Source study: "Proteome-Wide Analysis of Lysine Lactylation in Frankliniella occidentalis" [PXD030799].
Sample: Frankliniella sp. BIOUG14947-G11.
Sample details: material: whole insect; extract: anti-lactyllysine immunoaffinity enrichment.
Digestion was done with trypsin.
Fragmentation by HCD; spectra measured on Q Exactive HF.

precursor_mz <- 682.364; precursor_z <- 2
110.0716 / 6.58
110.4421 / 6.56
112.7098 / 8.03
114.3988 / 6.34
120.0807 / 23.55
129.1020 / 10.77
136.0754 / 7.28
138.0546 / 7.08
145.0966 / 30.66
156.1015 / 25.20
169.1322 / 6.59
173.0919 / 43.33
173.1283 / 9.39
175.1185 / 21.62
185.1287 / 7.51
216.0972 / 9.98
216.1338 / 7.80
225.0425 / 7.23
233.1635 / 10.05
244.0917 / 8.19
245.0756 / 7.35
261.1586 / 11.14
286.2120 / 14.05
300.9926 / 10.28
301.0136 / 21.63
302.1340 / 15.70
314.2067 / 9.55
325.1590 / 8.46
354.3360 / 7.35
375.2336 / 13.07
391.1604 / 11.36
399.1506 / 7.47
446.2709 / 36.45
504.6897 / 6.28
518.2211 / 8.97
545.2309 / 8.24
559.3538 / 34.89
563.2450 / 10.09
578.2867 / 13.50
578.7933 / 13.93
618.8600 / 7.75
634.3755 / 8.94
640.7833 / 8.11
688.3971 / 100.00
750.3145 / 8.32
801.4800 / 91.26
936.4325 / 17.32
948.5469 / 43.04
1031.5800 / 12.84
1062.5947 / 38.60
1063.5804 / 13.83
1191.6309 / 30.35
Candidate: TAENFIELAK[+72.0211]R
Estimated confidence: highly likely, 90%
Close rivals: none
Mods: lactylation on K10 | Molecular formula: C60H98N16O20 | Monoisotopic mass: 1362.7143 Da | Intensity explained: 66% | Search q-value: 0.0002 | Neutral mass: 1362.713 Da | Order not fixed by the main ion series: T1-A2
Peak assignments: y5 (688.3971), y6 (801.4800), b2 (173.0919), y7 (948.5469), y8 (1062.5947), y3 (446.2709), y4 (559.3538), a2 (145.0966), y9 (1191.6309), immonium F (120.0807), y1 (175.1185), b3 (302.1340), y2 (375.2336), internal ENF (391.1604), internal FI (261.1586), b5 (563.2450), internal FI-CO (233.1635), internal EN-CO (216.0972), b5-H2O (545.2309), internal EN (244.0917), internal LA (185.1287), b4-NH3 (399.1506)